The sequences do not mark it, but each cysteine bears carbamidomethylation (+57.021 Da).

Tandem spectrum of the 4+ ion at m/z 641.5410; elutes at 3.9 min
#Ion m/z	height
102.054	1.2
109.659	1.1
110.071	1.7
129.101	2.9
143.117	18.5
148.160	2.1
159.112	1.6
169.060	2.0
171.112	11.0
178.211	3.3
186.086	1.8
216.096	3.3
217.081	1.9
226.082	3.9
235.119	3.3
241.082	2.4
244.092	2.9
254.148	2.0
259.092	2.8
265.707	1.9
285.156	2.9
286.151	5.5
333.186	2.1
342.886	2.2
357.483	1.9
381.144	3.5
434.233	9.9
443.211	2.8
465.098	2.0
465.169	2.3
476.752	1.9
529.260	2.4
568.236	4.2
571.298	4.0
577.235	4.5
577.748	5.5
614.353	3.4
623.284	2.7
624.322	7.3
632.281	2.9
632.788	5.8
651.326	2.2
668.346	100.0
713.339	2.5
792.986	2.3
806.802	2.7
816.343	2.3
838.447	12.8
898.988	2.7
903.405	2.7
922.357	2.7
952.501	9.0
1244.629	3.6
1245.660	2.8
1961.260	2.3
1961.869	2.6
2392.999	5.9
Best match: VANEESEHNQGASEENGLPHTSAR (90%)
PTMs: none
Calculated mass: 2562.1331 Da
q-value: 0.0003
Neutral mass: 2562.135 Da
Order not shown by the fragments: V1-A2, E4-Q10, G11-E15, G17-L18, S22-R24
Peaks accounted for:
- y6, 668.346
- a2, 143.117
- y8, 838.447
- b2, 171.112
- y4, 434.233
- y9, 952.501
- y22, 2392.999
- y5²⁺, 286.151
- y5, 571.298
- internal NE-H2O, 226.082
- internal GAS, 216.096
- internal PH, 235.119
- internal NE, 244.092
- b3, 285.156
- internal EE, 259.092
- y14²⁺, 713.339
- internal EE-H2O, 241.082
- y6-NH3, 651.326
- y3, 333.186
- internal ES, 217.081
- y9²⁺, 476.752
- internal AN, 186.086
- imm. H, 110.071
- imm. E, 102.054

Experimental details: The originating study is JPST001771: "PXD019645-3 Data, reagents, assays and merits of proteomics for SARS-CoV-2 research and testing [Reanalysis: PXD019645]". Experimental condition: material: cells. Proteins were cut into peptides with trypsin. The mass spectrometer was Orbitrap Fusion Lumos.